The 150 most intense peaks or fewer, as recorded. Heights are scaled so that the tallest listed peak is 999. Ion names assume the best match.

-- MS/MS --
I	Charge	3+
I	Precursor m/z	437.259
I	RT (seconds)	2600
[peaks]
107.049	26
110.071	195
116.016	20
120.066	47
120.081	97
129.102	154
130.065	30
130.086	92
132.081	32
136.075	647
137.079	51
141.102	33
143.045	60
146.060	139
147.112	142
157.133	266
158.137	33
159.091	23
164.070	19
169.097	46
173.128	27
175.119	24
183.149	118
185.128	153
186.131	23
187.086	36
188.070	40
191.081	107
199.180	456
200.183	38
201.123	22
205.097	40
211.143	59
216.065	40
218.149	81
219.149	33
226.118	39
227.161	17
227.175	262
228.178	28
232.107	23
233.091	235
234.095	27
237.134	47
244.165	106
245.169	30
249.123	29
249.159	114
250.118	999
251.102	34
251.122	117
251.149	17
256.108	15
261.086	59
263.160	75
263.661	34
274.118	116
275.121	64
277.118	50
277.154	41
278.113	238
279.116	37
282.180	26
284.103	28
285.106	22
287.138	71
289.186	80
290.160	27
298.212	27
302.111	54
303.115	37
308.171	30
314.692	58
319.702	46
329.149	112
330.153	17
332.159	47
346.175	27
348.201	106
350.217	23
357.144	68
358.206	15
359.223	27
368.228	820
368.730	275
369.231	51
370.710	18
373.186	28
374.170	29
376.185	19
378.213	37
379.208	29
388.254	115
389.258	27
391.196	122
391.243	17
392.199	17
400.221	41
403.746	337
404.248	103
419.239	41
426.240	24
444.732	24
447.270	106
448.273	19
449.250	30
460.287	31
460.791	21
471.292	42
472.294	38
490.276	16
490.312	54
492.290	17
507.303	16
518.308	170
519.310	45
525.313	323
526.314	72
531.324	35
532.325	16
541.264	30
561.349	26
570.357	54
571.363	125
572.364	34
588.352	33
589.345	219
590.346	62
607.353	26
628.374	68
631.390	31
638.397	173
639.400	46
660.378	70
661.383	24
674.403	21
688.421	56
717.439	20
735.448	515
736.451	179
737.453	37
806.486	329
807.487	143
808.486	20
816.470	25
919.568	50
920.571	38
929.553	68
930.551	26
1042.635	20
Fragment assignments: 110.071 [imm. H]; 129.102 [y1-H2O]; 130.086 [y1-NH3]; 136.075 [imm. Y]; 137.079 [imm. Y M+1]; 141.102 [internal AP-CO]; 147.112 [y1]; 157.133 [internal IA-CO]; 158.137 [internal IA-CO M+1]; 169.097 [internal AP]; 183.149 [internal PL-CO]; 185.128 [internal IA]; 186.131 [internal IA M+1]; 199.180 [internal II-CO]; 200.183 [internal II-CO M+1]; 201.123 [y2-NH3]; 211.143 [internal PL]; 218.149 [y2]; 227.175 [internal II]; 228.178 [internal II M+1]; 237.134 [internal HV]; 249.159 [internal YI-CO]; 250.118 [a2]; 251.122 [a2 M+1]; 251.149 [internal LH]; 261.086 [b2-NH3]; 263.160 [y5++]; 263.661 [y5++ M+1]; 277.154 [internal YI]; 278.113 [b2]; 279.116 [b2 M+1]; 282.180 [internal IAP]; 289.186 [y3]; 298.212 [internal IIA]; 308.171 [internal HVA]; 319.702 [y6++]; 348.201 [internal PLH]; 350.217 [internal LHV]; 368.228 [y7++]; 368.730 [y7++ M+1]; 369.231 [y7++ M+2]; 373.186 [b3-H2O]; 374.170 [b3-NH3]; 379.208 [internal HVAA]; 388.254 [y4]; 389.258 [y4 M+1]; 391.196 [b3]; 392.199 [b3 M+1]; 403.746 [y8++]; 404.248 [y8++ M+1]; 419.239 [internal APLH]; 447.270 [internal PLHV]; 448.273 [internal PLHV M+1]; 460.287 [y9++]; 460.791 [y9++ M+1]; 518.308 [internal PLHVA]; 519.310 [internal PLHVA M+1]; 525.313 [y5]; 526.314 [y5 M+1]; 589.345 [internal PLHVAA]; 590.346 [internal PLHVAA M+1]; 638.397 [y6]; 639.400 [y6 M+1]; 735.448 [y7]; 736.451 [y7 M+1]; 737.453 [y7 M+2]; 806.486 [y8]; 807.487 [y8 M+1]; 808.486 [y8 M+2]; 919.568 [y9]; 920.571 [y9 M+1]
Sequences that fit:
* NYIIAPLHVAAK [almost certain, 99%]
Elemental formula: C62H100N16O15 | Calculated monoisotopic mass: 1308.7554 Da | Bond coverage: 10 of 11 | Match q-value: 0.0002

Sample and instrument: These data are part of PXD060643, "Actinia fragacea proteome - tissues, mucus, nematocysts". The origin of the sample is Actinia fragacea. Experimental condition: material: nematocysts; extract: SDT buffer protein extract, trypsin digest. Peptides were generated by digestion with trypsin. The data come from Q Exactive HF.